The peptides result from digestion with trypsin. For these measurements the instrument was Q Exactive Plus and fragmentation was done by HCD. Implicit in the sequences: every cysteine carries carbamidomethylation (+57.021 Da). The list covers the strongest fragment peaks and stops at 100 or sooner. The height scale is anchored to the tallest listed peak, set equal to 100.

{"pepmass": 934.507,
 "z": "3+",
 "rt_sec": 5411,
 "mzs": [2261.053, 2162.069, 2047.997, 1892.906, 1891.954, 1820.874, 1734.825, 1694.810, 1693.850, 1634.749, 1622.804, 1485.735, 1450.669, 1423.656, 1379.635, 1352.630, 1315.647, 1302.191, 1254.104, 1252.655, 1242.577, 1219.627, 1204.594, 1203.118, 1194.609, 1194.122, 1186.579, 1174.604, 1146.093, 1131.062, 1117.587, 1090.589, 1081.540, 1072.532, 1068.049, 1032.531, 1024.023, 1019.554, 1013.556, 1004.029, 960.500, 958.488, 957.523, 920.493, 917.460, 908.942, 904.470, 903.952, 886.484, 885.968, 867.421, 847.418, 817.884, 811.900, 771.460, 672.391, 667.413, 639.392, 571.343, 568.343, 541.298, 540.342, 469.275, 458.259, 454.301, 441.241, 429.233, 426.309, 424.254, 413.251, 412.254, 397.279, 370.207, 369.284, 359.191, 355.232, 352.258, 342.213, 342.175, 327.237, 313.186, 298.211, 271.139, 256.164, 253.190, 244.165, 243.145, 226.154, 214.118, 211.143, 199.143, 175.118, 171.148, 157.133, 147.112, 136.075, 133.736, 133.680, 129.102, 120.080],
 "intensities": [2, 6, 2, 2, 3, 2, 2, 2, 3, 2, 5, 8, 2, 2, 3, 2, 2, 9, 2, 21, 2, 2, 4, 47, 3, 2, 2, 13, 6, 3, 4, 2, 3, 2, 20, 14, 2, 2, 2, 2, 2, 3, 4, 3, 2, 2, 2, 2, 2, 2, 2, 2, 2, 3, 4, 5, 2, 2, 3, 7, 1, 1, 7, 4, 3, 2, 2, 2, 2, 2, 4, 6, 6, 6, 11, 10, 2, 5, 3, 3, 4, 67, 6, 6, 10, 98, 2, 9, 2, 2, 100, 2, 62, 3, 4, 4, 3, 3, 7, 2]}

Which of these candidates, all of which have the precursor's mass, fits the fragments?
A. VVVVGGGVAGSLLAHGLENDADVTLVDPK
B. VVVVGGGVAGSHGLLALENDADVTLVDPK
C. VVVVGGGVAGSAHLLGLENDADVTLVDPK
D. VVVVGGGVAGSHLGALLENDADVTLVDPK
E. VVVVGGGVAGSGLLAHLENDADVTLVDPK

Answer: A

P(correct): 0.99
Labelled peaks: y1-H2O 129.10, y1 147.11, a2 171.15, b2 199.14, int(VGG) 214.12, y2-H2O 226.15, y2 244.17, int(VVG) 256.16, int(VGGG) 271.14, b3 298.21, int(VVGG) 313.19, int(VVVG) 355.23, y3 359.19, a4 369.28, b4 397.28, a5 426.31, int(DVTL) 429.23, b5 454.30, y4 458.26, b7 568.34, y5 571.34, b8 667.41, y6 672.39, y7 771.46, y15^2+ 811.90, y16^2+ 847.42, y8 886.48, y17^2+ 903.95, y9 957.52, y18^2+ 960.50, y19^2+ 1004.03, y20-NH3^2+ 1024.02, y20^2+ 1032.53, y21^2+ 1068.05, y22^2+ 1117.59, y23^2+ 1146.09, y24^2+ 1174.60, y11 1186.58, y25-NH3^2+ 1194.61, y25^2+ 1203.12, y26^2+ 1252.66, y27^2+ 1302.19, y12 1315.65, y14 1485.74, y15 1622.80, y16 1693.85